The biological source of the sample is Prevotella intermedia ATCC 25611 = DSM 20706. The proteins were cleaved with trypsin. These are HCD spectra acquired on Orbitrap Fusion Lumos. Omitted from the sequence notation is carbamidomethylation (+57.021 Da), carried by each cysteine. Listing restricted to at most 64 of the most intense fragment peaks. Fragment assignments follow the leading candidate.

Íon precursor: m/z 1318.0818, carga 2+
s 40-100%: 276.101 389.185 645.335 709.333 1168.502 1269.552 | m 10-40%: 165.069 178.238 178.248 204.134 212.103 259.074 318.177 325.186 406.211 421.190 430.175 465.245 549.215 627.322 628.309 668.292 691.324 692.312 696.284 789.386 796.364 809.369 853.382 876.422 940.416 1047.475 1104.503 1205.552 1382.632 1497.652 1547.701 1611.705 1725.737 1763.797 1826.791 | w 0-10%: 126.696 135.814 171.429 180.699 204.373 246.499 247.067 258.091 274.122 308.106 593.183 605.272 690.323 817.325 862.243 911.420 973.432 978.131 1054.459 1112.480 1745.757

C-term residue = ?
Residue: lysine (K).

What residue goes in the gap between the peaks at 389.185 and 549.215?
The two peaks differ by 160.030; this matches cysteine (C) with carbamidomethylation, residue mass 160.031.

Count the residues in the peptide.
The peptide has 24 residues.

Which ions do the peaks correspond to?
204.134 [y(2)]; 318.177 [y(3)]; 465.245 [y(4)]; 709.333 [y(6)]; 796.364 [y(7)]; 853.382 [y(8)]; 940.416 [y(9)]; 1054.459 [y(10)]; 1168.502 [y(12)]; 1269.552 [y(13)]; 1382.632 [y(14)]; 1497.652 [y(15)]; 1611.705 [y(16)]; 1725.737 [y(17)]; 1826.791 [y(18)]; 276.101 [b(2)]; 389.185 [b(3)]; 549.215 [b(4)]; 696.284 [b(5)]; 809.369 [b(6)]; 645.335 [y(6)-CH4SO]; 692.312 [y(6)-NH3]; 789.386 [y(8)-CH4SO]; 876.422 [y(9)-CH4SO]; 1104.503 [y(12)-CH4SO]; 1205.552 [y(13)-CH4SO]; 1547.701 [y(16)-CH4SO]; 212.103 [b(2)-CH4SO]; 258.091 [b(2)-H2O]; 259.074 [b(2)-NH3]; 325.186 [b(3)-CH4SO]; 668.292 [a(5)]; 274.122 [internal LC]; 308.106 [internal CF]; 421.190 [internal LCF]

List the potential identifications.
M[Oxidation]QLCFLTNNDITGGNSGSPM[Oxidation]FNGK, secure, 99%

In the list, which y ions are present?
y2, y3, y4, y6, y7, y8, y9, y10, y12, y13, y14, y15, y16, y17 and y18.

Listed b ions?
b2, b3, b4, b5 and b6.